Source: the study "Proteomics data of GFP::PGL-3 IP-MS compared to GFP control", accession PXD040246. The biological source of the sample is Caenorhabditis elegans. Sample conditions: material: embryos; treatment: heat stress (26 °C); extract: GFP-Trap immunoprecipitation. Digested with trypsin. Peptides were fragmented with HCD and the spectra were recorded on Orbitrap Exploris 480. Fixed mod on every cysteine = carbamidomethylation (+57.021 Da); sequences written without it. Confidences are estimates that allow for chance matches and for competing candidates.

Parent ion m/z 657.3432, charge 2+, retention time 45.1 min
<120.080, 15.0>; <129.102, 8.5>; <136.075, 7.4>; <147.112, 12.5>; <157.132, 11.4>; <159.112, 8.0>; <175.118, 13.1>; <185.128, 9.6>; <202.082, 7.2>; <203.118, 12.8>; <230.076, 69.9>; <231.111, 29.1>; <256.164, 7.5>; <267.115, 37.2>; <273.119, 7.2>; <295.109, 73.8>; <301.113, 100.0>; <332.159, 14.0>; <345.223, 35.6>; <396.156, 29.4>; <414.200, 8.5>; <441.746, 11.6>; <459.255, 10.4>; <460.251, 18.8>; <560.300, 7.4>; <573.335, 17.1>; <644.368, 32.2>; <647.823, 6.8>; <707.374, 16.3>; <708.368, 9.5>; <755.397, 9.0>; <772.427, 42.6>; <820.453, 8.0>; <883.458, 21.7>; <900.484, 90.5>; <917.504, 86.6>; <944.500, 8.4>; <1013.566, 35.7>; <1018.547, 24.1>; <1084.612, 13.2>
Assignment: NDAIQQAIDGLR 99%
Share of listed intensity explained: 56%
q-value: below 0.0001
Neutral mass: 1312.672 Da
Labelled peaks:
<120.080, 15.0> unassigned; <129.102, 8.5> unassigned; <136.075, 7.4> unassigned; <147.112, 12.5> unassigned; <157.132, 11.4> int. AI-CO; <159.112, 8.0> unassigned; <175.118, 13.1> y1; <185.128, 9.6> int. AI; <202.082, 7.2> a2; <203.118, 12.8> unassigned; <230.076, 69.9> b2; <231.111, 29.1> unassigned; <256.164, 7.5> unassigned; <267.115, 37.2> unassigned; <273.119, 7.2> a3; <295.109, 73.8> unassigned; <301.113, 100.0> b3; <332.159, 14.0> unassigned; <345.223, 35.6> y3; <396.156, 29.4> unassigned; <414.200, 8.5> b4; <441.746, 11.6> y8-H2O^2+; <459.255, 10.4> unassigned; <460.251, 18.8> y4; <560.300, 7.4> unassigned; <573.335, 17.1> y5; <644.368, 32.2> y6; <647.823, 6.8> unassigned; <707.374, 16.3> unassigned; <708.368, 9.5> unassigned; <755.397, 9.0> y7-NH3; <772.427, 42.6> y7; <820.453, 8.0> unassigned; <883.458, 21.7> y8-NH3; <900.484, 90.5> y8; <917.504, 86.6> unassigned; <944.500, 8.4> unassigned; <1013.566, 35.7> y9; <1018.547, 24.1> unassigned; <1084.612, 13.2> y10